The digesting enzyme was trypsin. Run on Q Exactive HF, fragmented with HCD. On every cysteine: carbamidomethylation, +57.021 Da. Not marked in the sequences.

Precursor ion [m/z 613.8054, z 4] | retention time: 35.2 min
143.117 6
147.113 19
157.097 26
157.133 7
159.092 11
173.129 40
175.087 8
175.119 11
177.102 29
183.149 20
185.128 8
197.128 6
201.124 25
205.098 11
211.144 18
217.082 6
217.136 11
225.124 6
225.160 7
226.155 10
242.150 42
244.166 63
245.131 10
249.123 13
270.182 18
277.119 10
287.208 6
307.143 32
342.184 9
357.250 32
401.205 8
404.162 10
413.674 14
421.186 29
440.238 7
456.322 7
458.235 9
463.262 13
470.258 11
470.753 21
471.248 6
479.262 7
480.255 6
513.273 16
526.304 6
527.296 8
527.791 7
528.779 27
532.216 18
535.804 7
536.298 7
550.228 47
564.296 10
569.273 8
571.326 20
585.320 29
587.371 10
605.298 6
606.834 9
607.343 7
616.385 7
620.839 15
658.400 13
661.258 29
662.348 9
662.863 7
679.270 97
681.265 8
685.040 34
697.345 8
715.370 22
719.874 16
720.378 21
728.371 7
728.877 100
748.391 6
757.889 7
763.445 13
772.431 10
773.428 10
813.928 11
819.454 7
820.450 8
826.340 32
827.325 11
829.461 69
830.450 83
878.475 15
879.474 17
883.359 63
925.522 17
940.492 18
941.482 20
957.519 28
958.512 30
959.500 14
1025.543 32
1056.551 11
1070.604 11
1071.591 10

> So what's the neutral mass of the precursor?
Evaluating 4 × (m/z − 1.00728) gives 2451.192 Da.

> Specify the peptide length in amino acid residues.
21 amino acid residues.

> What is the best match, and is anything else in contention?
TREAKEPIMIATDLGFEENCK (99%)

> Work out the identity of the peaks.
147.113: y1
307.143: y2
421.186: y3
550.228: y4
679.270: y5
826.340: y6
413.674: y6^2
883.359: y7
458.235: b4
715.370: b6
463.262: b8^2
1056.551: b9
528.779: b9^2
585.320: b10^2
620.839: b11^2
728.877: b13^2
813.928: b15^2
404.162: y3-NH3
532.216: y4-H2O
661.258: y5-H2O
719.874: b13-H2O^2
342.184: PIM internal
401.205: IATD internal
526.304: PIMIA internal
720.378: b13-H2O^2 iso1
Likely co-fragmented peptide: GVLQGNAMVLPK/2 at m/z 613.85, with b2 157.097, y2 244.166, b3 270.182, y3 357.250, y6 658.400, y8 829.461, y9 957.519, y10 1070.604